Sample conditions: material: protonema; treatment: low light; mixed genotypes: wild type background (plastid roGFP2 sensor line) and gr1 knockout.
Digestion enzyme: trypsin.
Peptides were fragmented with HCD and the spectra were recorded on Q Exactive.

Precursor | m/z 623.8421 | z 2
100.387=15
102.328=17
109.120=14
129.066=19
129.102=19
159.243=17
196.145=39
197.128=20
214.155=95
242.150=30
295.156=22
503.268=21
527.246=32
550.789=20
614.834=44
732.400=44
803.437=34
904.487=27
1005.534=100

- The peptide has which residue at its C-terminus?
  Lysine [K].

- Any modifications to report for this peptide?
  Negative.

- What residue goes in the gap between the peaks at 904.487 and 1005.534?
  The separation is 101.047, consistent with threonine (T) at residue mass 101.048.

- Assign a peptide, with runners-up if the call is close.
  QITTASDNLRK - 0.99

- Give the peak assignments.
  129.10 = y1-18; 214.16 = a2; 242.15 = b2; 503.27 = y9(2+); 550.79 = b10(2+); 614.83 = prec-18(2+); 732.40 = y6; 803.44 = y7; 904.49 = y8; 1005.53 = y9

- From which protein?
  Uncharacterized protein (LOC112291799, A0A2K1JIX3), residues 37 to 47.

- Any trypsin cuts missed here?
  1, namely after R10.

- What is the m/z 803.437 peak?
  Ion y7 is the peak at m/z 803.437: the last 7 residues (ASDNLRK), charge 1+.